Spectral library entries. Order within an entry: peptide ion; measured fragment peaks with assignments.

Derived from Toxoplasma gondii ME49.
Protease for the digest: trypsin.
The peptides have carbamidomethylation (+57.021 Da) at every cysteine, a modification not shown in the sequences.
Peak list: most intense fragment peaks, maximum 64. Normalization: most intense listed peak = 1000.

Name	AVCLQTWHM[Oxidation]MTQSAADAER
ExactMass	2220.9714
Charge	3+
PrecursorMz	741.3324
Mass|norm. int.|Annotation
171.113|337|b2
175.119|163|y1
246.128|238|
274.122|128|
325.195|116|
331.143|503|b3
375.199|244|y3
402.181|151|int. CLQ
444.227|83|b4
490.226|147|y4
561.263|255|y5
580.733|78|
594.754|93|
606.633|83|
630.313|116|
632.321|278|
633.295|93|
639.282|86|
644.325|84|
650.796|251|
651.287|115|
667.755|80|
671.348|82|
673.295|143|
673.696|93|
682.295|179|y12^2+
682.785|235|
684.249|116|
686.732|106|
700.786|110|
709.798|143|
710.745|144|
719.328|490|y7
719.841|130|
732.802|162|
773.823|83|
775.330|80|y13^2+
775.832|107|y13^2+ M+1
817.340|115|y14-17^2+
825.861|147|y14^2+
826.359|314|
830.366|94|y8-17
831.359|83|b14^2+
832.384|111|
847.392|243|y8
848.394|251|y8 M+1
849.382|83|
849.874|111|
858.374|158|b15-17^2+
880.878|98|y15-18^2+
881.377|310|y15-17^2+
881.861|296|
890.385|184|
914.412|82|
914.928|186|
946.927|435|
949.435|140|
985.942|90|
994.944|374|
1018.431|204|
1026.447|109|y17^2+
1026.942|1000|
1079.478|134|y10
1162.511|90|y11-64
ID confidence: 0.95

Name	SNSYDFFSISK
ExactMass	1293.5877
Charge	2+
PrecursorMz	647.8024
Mass|norm. int.|Annotation
147.113|156|y1
157.068|191|
167.052|100|
169.103|128|
174.084|89|
175.119|121|
185.077|265|
199.136|109|
201.123|100|int. SI
202.082|727|b2
223.111|135|
234.145|342|y2
244.099|103|
246.134|90|
271.108|282|
272.116|205|
289.115|210|b3
295.148|85|
330.133|103|
347.208|156|
389.149|96|
407.158|279|
434.238|293|
452.313|169|
474.238|145|
479.179|102|
497.211|115|
513.172|101|
530.396|86|
543.680|102|
546.349|127|
553.257|102|
562.505|98|
566.333|90|
572.738|88|
578.263|125|
581.293|244|
583.170|118|
584.720|86|
588.477|87|
589.108|131|
591.325|151|
608.296|86|
621.309|145|
630.278|222|
638.772|142|
639.303|84|
642.249|140|
644.236|108|
651.312|96|
665.283|91|
683.275|106|
704.357|179|
728.397|445|y6
775.368|103|
782.773|101|
825.399|106|
843.425|1000|y7
844.409|88|
922.414|96|
1006.490|596|y8
1075.509|97|y9-18
1093.521|617|y9
1181.594|88|
ID confidence: 0.99

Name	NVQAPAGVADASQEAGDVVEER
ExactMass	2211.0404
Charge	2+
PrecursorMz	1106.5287
Mass|norm. int.|Annotation
172.108|51|int. QA-28
175.118|56|y1
186.124|156|a2
200.103|138|int. QA
214.118|133|b2
304.161|66|y2
327.166|160|
342.177|433|b3
396.215|76|
413.214|500|b4
433.205|146|y3
507.256|48|
511.251|86|int. PAGVAD
532.272|104|y4
582.291|69|
631.340|89|y5
720.368|76|b8-17
737.393|73|b8
803.391|83|y7
804.392|143|
808.429|67|b9
816.881|66|
870.643|62|
876.922|61|
887.278|74|
898.275|63|
900.424|175|y18^2+
900.925|1000|
933.514|46|
935.945|55|y19^2+
936.445|358|
941.447|68|
951.068|91|
968.013|48|
977.236|53|
989.872|51|
991.471|121|
995.499|55|
999.654|44|
1000.472|144|
1003.472|91|y9
1004.474|121|
1005.916|48|
1011.532|49|
1017.734|51|
1043.140|47|
1060.012|44|
1082.455|50|
1093.401|46|
1098.007|59|parent-17^2+
1101.012|46|
1132.526|100|
1206.690|52|
1218.562|104|y11
1249.344|62|
1275.031|53|
1289.600|100|y12
1342.454|93|
1404.622|111|y13
1475.661|268|y14
1476.668|363|y14 M+1
1575.734|79|
1631.751|75|y16
1632.752|305|
ID confidence: 0.99

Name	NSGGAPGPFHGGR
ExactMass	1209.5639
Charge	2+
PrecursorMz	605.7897
Mass|norm. int.|Annotation
174.087|111|a2
175.119|58|y1
202.082|129|b2
272.171|91|
289.161|47|y3
299.099|55|b4-17
316.125|163|b4
325.143|57|
342.141|82|
349.157|55|
352.124|46|
364.185|47|y7^2+
369.152|181|b5-18
370.135|84|b5-17
370.402|55|
387.162|120|b5
401.199|52|
403.705|73|
407.209|50|
412.711|464|y8^2+
442.478|104|
450.788|58|
479.658|51|
481.399|68|
496.216|48|
505.251|153|y11^2+
507.541|48|
510.231|47|
511.732|171|
520.538|66|
527.696|63|
528.615|52|
534.273|265|
547.196|56|
551.734|52|
561.226|61|
567.786|47|
573.771|104|
577.893|53|
582.775|75|
588.272|57|
590.273|53|
596.786|142|parent-18^2+
610.301|137|
615.336|63|
634.613|74|
660.685|122|
666.624|92|
670.341|66|y6
707.357|68|
709.401|46|
727.364|50|y7
761.407|49|
782.315|55|
784.379|52|
821.403|61|
824.418|1000|y8
842.927|74|
843.401|64|
885.396|101|
922.419|66|b10
952.474|112|y10
1009.498|170|y11
1326.838|55|
ID confidence: 0.99

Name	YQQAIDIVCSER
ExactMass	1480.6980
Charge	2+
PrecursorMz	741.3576
Mass|norm. int.|Annotation
175.116|123|y1
181.095|484|
199.163|50|
200.115|135|
257.125|59|int. QQ
264.134|51|a2
275.103|147|b2-17
292.129|692|b2
313.187|116|int. QAI
356.156|49|
391.194|80|y3
420.188|269|b3
424.219|66|
428.218|57|
474.193|54|b4-17
491.226|286|b4
539.254|61|
551.225|185|y4
559.275|54|
576.316|56|
586.774|294|
592.257|51|
595.885|88|
598.037|54|
604.139|49|
613.186|68|
614.162|65|
623.316|49|
627.679|52|
629.840|52|
632.174|60|
633.295|52|
634.641|53|
637.137|49|
640.301|63|
648.281|49|
649.671|54|
650.304|378|
650.823|224|y11-18^2+
651.280|93|
660.225|57|
668.157|58|
686.046|54|
691.256|49|
711.924|55|
719.327|60|b6
723.373|100|
723.820|88|
763.380|284|y6
784.358|51|
792.857|218|
828.421|50|
849.408|55|
849.896|52|
878.405|882|y7
991.484|573|y8
1016.497|50|
1052.612|67|
1062.525|800|y9
1172.577|144|y10-18
1173.560|150|y10-17
1176.532|59|
1190.585|1000|y10
1301.617|100|y11-17
ID confidence: 0.99